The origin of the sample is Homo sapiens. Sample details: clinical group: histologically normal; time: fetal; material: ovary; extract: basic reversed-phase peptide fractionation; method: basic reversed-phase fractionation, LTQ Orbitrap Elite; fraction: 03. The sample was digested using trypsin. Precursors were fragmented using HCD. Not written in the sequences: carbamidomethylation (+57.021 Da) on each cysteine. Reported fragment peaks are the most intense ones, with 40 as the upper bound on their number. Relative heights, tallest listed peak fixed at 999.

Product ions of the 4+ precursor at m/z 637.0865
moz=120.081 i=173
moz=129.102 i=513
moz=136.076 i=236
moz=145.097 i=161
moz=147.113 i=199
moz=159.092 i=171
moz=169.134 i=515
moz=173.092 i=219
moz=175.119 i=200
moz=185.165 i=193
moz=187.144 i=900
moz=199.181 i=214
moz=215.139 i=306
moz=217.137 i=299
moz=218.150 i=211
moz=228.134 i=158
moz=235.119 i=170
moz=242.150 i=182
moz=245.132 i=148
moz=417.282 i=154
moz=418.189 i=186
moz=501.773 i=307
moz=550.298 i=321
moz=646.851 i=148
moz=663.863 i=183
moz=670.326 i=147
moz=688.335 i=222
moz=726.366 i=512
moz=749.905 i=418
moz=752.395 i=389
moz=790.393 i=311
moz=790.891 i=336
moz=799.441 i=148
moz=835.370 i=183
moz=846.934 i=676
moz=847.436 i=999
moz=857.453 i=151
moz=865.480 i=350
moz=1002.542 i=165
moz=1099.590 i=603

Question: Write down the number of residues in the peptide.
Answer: It has 23 residues.

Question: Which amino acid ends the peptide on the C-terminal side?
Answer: The residue is lysine (K).

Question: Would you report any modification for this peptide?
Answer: The answer is yes: oxidation on M7.

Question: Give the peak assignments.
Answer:
147.113: y_1
218.150: y_2
145.097: y_3^2+
417.282: y_4
752.395: y_7
865.480: y_8
1002.542: y_9
501.773: y_9^2+
1099.590: y_10
550.298: y_10^2+
663.863: y_12^2+
749.905: y_14^2+
799.441: y_15^2+
245.132: b_2
688.335: b_6
835.370: b_7
129.102: y_1-H2O
670.326: b_6-H2O
217.137: a_2
173.092: int(TA)
228.134: int(LN)
235.119: int(PH)
136.076: Y immonium

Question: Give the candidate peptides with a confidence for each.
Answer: LMNESLM[+15.9949]LVTALNPHIGYDKAAK - 0.99

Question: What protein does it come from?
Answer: Fumarate hydratase, mitochondrial (FH, P07954), residues 448 to 470.

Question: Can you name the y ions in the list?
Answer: y1, y2, y3, y4, y7, y8, y9, y10, y12, y14 and y15.

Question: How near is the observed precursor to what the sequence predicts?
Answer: Error in ppm: +3.5 (calculated m/z 637.0843).